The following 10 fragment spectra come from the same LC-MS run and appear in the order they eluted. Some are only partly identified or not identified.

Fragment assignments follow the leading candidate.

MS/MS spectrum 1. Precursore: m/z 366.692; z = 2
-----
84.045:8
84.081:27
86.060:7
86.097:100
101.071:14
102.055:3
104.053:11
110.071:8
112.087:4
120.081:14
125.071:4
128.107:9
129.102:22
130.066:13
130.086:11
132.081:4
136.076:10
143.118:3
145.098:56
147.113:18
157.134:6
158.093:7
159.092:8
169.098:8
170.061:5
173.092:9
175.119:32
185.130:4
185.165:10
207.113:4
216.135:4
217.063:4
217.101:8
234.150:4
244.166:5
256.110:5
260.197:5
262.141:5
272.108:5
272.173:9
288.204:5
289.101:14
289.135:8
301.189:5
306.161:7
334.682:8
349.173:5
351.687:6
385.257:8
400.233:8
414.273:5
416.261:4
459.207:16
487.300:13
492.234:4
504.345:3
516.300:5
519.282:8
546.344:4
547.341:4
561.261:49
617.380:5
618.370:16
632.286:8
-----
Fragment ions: no ion series assigned
Proposed peptide: no peptide assigned

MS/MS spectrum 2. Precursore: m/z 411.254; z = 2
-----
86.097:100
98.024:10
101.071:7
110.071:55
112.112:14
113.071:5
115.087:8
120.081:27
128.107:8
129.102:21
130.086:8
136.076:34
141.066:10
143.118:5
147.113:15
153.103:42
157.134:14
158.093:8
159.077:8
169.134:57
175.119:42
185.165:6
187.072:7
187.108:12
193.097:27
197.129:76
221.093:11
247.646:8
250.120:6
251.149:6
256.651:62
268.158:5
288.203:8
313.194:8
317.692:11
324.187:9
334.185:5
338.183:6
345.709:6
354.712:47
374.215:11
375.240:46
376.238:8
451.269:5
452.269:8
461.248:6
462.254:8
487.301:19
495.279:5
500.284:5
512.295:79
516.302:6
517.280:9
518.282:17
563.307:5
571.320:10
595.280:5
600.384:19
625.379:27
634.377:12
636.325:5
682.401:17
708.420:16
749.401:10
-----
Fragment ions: no ion series assigned
Proposed peptide: no reliable match

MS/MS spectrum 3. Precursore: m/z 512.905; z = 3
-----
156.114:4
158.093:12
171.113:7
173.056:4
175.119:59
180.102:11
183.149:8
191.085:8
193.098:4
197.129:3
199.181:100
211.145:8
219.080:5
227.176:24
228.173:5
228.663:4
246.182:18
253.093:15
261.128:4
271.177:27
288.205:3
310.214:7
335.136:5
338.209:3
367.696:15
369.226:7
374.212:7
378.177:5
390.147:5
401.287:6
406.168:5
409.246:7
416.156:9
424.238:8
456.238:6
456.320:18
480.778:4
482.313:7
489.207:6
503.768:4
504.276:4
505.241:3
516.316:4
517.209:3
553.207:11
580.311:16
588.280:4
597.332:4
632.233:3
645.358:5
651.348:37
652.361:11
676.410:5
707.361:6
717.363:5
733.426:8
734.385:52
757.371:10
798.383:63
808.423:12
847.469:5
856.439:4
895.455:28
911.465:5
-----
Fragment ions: no ion series assigned
Proposed peptide: unassigned
Some peaks fit a peptide that may have been co-isolated: LIM(+15.99)AGNYVK/2 at m/z 512.78, with 227.176 = b2; 246.182 = y2; 374.212 = b3; 409.246 = y3; 580.311 = y5; 651.348 = y6; 798.383 = y7; 911.465 = y8

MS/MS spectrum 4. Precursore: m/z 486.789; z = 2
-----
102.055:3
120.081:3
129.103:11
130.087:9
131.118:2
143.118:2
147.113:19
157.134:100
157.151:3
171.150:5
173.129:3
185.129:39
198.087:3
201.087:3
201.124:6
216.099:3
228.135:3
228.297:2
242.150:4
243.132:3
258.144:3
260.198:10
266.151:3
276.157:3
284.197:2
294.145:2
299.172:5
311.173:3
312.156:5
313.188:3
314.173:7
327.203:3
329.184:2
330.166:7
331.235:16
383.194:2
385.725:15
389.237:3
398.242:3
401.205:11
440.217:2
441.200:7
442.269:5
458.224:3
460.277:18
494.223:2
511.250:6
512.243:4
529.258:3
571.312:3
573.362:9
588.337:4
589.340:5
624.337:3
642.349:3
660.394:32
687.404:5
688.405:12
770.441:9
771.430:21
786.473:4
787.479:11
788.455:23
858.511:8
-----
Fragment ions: 147.113 = y1 +K; 260.198 = y2 +L; 331.235 = y3 +A; 460.277 = y4 +E; 573.362 = y5 +L; 660.394 = y6 +S; 788.455 = y7 +Q; 185.129 = b2 +AL; 313.188 = b3 +Q; 642.349 = b6 +SLE; 129.103 = y1-H2O; 130.087 = y1-NH3; 442.269 = y4-H2O; 770.441 = y7-H2O; 771.430 = y7-NH3; 385.725 = y7-H2O²⁺; 383.194 = b4-NH3; 624.337 = b6-H2O; 157.134 = a2; 173.129 = int. SL-CO; 198.087 = int. QS-H2O; 201.087 = int. EA; 201.124 = int. SL; 216.099 = int. QS; 242.150 = int. LQ; 243.132 = int. LE; 311.173 = int. LQS-H2O; 312.156 = int. SLE-H2O; 314.173 = int. LEA; 329.184 = int. LQS; 330.166 = int. SLE; 401.205 = int. SLEA; 458.224 = int. QSLE; 102.055 = immonium E
Proposed peptide: ALQSLEALK
Posterior probability: 99%
Modifications: none
Theoretical neutral mass: 971.5651 Da
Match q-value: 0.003
Source protein: Ribosomal protein S19 (RpS19, Q5UAM3)

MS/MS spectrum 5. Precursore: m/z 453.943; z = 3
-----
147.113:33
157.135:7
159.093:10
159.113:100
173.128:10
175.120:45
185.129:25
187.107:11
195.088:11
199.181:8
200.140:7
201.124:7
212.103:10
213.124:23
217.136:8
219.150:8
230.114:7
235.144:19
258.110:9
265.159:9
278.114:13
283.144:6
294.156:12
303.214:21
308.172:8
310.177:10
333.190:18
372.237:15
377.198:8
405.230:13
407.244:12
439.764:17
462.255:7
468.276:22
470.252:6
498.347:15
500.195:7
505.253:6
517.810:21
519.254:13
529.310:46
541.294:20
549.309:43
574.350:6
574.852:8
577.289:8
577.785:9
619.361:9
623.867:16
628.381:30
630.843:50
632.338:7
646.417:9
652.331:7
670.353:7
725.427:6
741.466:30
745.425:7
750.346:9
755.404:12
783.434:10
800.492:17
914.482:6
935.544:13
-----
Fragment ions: no ion series assigned
Proposed peptide: not identified

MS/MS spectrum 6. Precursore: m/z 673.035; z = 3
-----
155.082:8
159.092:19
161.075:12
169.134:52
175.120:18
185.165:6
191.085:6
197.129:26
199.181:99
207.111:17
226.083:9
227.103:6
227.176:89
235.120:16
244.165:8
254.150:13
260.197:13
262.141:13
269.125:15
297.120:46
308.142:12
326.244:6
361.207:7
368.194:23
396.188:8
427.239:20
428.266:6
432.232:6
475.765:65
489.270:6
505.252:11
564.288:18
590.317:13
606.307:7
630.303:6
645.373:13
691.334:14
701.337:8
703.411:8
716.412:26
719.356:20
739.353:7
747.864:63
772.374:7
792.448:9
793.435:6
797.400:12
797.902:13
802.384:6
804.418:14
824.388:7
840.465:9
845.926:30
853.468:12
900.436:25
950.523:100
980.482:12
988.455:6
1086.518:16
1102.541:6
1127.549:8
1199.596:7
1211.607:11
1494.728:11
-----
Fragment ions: no ion series assigned
Proposed peptide: no reliable match

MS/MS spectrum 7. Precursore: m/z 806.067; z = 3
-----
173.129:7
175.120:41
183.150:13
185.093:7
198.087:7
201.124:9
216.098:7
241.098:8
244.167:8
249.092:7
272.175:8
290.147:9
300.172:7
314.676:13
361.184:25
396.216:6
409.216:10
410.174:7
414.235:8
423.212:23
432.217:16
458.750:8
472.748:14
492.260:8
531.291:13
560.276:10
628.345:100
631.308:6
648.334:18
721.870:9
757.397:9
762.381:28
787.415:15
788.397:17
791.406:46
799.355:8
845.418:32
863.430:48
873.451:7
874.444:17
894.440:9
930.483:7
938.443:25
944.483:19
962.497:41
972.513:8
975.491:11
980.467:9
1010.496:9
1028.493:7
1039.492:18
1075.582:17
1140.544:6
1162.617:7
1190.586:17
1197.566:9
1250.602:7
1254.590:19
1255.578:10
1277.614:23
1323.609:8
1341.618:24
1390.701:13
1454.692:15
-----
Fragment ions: no ion series assigned
Proposed peptide: no reliable match

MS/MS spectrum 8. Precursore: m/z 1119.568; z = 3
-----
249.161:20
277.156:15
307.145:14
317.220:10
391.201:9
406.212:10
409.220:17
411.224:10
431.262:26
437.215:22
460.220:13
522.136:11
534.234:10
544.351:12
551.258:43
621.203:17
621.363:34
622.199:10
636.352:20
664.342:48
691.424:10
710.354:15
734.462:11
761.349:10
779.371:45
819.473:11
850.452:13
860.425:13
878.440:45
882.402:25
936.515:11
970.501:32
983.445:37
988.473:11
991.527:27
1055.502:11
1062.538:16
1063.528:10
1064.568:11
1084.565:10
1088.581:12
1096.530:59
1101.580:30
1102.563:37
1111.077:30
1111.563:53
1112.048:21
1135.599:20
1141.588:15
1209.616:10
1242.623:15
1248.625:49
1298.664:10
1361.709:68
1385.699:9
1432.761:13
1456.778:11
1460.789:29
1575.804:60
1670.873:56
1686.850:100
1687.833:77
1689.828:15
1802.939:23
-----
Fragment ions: no ion series assigned
Proposed peptide: unassigned

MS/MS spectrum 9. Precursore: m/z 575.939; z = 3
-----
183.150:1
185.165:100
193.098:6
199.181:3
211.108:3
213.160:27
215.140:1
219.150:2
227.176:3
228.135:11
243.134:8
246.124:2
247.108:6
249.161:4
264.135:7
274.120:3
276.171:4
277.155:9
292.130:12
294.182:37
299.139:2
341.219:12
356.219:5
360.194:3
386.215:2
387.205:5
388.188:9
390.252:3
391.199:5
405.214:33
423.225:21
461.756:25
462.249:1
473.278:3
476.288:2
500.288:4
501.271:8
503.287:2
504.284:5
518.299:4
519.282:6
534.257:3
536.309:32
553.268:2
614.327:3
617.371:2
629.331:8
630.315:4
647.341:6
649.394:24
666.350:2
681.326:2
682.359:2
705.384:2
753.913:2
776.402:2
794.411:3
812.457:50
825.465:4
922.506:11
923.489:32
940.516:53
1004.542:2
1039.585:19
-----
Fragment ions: no ion series assigned
Proposed peptide: unassigned
Some peaks fit a peptide that may have been co-isolated: IVQYIIEFK/2 at m/z 576.84, with 213.160 = b2; 294.182 = y2; 341.219 = b3; 423.225 = y3; 504.284 = b4; 536.309 = y4; 649.394 = y5; 812.457 = y6; 940.516 = y7; 1039.585 = y8

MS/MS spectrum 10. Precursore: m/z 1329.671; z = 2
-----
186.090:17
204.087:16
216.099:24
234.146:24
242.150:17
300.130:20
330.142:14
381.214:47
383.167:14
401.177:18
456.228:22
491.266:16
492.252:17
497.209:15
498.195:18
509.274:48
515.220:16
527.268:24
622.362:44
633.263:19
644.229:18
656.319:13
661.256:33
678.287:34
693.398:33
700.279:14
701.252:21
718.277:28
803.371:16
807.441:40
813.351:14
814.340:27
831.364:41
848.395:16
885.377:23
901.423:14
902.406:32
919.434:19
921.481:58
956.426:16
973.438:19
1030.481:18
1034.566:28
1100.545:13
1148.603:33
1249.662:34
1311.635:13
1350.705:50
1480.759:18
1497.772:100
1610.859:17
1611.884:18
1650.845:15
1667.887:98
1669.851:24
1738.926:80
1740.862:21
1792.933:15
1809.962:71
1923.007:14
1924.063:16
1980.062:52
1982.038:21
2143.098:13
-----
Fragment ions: no ion series assigned
Proposed peptide: no peptide assigned

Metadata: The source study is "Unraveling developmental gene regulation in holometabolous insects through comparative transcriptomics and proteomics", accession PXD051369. Species sampled: Bombyx mori. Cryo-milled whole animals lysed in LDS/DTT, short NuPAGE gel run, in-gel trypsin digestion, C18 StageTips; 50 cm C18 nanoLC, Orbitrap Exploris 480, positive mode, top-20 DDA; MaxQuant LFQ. Digest: trypsin. The instrument in this experiment was Orbitrap Exploris 480; ions were fragmented by HCD.